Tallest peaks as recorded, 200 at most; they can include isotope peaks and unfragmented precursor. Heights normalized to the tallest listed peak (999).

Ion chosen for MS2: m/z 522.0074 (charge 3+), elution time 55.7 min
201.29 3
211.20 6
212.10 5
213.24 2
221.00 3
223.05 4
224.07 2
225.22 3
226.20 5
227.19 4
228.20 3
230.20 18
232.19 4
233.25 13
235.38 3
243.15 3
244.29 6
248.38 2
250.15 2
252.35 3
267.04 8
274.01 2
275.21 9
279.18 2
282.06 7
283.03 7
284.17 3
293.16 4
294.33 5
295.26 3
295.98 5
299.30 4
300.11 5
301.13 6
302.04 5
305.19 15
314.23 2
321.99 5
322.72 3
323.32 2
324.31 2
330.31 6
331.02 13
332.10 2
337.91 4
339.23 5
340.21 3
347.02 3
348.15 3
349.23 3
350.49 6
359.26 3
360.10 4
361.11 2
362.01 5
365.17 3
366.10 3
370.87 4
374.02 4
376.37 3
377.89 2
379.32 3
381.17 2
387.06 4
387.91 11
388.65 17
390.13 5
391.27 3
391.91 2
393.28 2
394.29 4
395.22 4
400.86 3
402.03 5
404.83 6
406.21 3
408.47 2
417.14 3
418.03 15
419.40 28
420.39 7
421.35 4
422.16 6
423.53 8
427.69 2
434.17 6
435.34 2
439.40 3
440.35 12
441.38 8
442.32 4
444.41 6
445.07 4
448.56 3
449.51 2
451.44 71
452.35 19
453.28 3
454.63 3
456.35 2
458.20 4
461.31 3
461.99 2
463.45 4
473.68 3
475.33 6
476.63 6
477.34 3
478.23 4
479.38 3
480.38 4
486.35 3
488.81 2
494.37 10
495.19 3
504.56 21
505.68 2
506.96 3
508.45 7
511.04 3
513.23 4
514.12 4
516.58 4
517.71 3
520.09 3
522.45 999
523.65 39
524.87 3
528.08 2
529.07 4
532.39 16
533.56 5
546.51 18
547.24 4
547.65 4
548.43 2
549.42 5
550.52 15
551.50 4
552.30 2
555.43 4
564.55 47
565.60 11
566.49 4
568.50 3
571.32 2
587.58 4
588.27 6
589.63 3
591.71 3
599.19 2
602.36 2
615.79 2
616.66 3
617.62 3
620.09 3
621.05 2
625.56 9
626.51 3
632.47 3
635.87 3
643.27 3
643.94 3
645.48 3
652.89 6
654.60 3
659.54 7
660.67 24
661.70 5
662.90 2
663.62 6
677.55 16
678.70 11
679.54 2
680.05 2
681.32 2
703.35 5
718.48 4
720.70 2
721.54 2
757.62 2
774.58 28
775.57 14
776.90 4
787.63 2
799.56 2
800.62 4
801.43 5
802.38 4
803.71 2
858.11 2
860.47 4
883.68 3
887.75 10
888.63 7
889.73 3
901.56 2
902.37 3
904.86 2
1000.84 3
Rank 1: (+304.21)-NIQNLLLK(+304.21) 99%
Error: -0.1 ppm
Explained intensity: 16%
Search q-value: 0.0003
From protein: Coiled-coil domain containing 168 (Ccdc168, A0A571BEV2)
Residues: 2910-2917
Organism: Mus musculus
Precursor neutral mass: 1563.000 Da
Order not shown by the fragments: none
Ions assigned:
| m/z | ion |
|---|---|
| 387.91 | b4++ |
| 419.40 | b1 |
| 420.39 | b1 isotope |
| 451.44 | y1 |
| 452.35 | y1 isotope |
| 504.56 | a2 |
| 532.39 | b2 |
| 533.56 | b2 isotope |
| 546.51 | y2-H2O |
| 564.55 | y2 |
| 565.60 | y2 isotope |
| 660.67 | b3 |
| 661.70 | b3 isotope |
| 677.55 | y3 |
| 774.58 | b4 |
| 775.57 | b4 isotope |

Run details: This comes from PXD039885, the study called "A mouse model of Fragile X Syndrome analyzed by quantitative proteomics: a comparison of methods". The sample was obtained from Mus musculus. Sample conditions: material: cerebellum; tmt mix: wild type and Fmr1 knockout. Proteolysis was carried out with trypsin. Mass spectrometer Orbitrap Eclipse, fragmentation HCD. Fragment tolerance: 0.5 m/z.